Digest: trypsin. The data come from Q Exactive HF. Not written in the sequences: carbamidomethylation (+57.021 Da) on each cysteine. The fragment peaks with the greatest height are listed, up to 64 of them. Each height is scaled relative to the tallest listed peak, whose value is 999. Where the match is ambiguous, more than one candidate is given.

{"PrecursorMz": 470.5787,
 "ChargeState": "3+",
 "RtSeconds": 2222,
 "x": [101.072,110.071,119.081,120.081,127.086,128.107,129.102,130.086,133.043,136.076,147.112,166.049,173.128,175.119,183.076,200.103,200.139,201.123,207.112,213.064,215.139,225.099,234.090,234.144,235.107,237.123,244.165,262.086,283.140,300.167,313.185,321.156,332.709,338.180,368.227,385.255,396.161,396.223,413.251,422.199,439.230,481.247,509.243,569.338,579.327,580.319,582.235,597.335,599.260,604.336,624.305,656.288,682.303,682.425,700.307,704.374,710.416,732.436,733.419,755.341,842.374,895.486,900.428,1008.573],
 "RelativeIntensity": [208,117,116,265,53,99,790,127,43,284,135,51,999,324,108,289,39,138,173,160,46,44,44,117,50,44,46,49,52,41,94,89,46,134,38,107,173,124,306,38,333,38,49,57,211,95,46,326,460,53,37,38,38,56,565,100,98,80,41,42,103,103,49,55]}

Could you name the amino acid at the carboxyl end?
Arginine, R.

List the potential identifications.
KGNLPSITCTYR
Estimated confidence: 0.99

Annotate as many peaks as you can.
y1 175.119
y2 338.180
y3 439.230
y4 599.260
y5 700.307
y7 900.428
b3 300.167
b4 413.251
b6 597.335
b7 710.416
y2-NH3 321.156
y3-NH3 422.199
y4-NH3 582.235
y5-H2O 682.303
b3-NH3 283.140
b4-NH3 396.223
b6-H2O 579.327
a4 385.255
a6 569.338
a7 682.425
immonium C(cam) 133.043
immonium Y 136.076

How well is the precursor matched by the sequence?
We calculate m/z 470.5784, so the error is +0.7 ppm.

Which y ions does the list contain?
y1, y2, y3, y4, y5 and y7.